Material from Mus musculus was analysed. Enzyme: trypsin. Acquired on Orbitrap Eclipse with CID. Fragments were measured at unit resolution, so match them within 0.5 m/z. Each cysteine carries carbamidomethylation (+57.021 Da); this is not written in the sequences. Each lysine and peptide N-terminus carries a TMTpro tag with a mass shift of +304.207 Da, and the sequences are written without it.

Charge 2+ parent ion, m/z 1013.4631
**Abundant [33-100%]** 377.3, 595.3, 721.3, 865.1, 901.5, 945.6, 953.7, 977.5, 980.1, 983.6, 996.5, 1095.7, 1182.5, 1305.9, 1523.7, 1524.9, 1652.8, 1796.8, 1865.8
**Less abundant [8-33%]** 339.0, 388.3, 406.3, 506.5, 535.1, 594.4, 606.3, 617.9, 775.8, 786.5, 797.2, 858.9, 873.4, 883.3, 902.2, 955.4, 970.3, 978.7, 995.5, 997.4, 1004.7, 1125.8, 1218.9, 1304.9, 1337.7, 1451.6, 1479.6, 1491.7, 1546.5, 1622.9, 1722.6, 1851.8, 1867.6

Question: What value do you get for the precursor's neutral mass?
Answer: 2024.912 Da [(m/z − 1.00728) × 2].

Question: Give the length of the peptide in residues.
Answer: The peptide has 16 residues.

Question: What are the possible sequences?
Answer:
#1 TEADSTSEGPEDEAQR (prob. 99%)

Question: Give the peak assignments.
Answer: 406.3 b1, 535.1 b2, 606.3 b3, 721.3 b4, 883.3 y8-H2O, 901.5 y8, 996.5 b7, 997.4 b7 isotope, 1004.7 precursor-H2O^2, 1182.5 b9, 1491.7 y14, 1523.7 b12, 1652.8 b13, 1851.8 b15

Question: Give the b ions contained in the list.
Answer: b1, b2, b3, b4, b7, b9, b12, b13 and b15.

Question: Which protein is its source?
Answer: Inverted formin-2 (Inf2, Q0GNC1), residues 1168 to 1183.

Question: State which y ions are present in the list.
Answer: y8 and y14.